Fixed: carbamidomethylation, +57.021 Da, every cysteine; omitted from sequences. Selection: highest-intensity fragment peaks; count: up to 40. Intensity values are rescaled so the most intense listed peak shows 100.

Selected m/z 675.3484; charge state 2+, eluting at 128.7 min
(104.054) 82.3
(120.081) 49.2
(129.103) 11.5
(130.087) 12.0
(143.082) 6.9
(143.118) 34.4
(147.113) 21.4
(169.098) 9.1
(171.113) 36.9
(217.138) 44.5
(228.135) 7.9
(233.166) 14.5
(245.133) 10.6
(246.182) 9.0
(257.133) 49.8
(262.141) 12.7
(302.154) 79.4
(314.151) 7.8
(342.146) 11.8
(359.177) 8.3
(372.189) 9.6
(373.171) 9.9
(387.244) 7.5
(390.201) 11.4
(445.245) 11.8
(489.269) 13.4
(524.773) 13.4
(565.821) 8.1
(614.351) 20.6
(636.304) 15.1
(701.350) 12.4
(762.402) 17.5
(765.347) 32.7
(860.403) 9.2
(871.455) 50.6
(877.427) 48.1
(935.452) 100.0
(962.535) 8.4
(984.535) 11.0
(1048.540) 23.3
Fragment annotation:
| m/z | ion |
|---|---|
| 147.11 | y1 |
| 262.14 | y2 |
| 390.20 | y3 |
| 489.27 | y4 |
| 636.30 | y5 |
| 765.35 | y6 |
| 935.45 | y8 |
| 1048.54 | y9 |
| 524.77 | y9^2 |
| 171.11 | b2 |
| 302.15 | b3 |
| 129.10 | y1-18 |
| 130.09 | y1-17 |
| 372.19 | y3-18 |
| 373.17 | y3-17 |
| 701.35 | y6-64 |
| 871.46 | y8-64 |
| 984.54 | y9-64 |
| 143.12 | a2 |
| 217.14 | internal-LM-28 |
| 228.14 | internal-VQ |
| 245.13 | internal-LM |
| 104.05 | imm M |
Leading candidate: GLMIGIEM[Oxidation]VQDK
Match confidence: 99%
Error: +6.8 ppm | Intensity explained: 69% | Bonds covered: 9 of 11 | Source protein: Alanine--glyoxylate aminotransferase 2, mitochondrial (AGXT2, Q9BYV1) | Residues: 435-446 | Neutral mass: 1348.682 Da | Order not shown by the fragments: G1-L2, G5-I6

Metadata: Species: Homo sapiens. Recorded for this sample: method: Q Exactive, LC-MS/MS. The proteins were cleaved with trypsin. The experiment used HCD for fragmentation.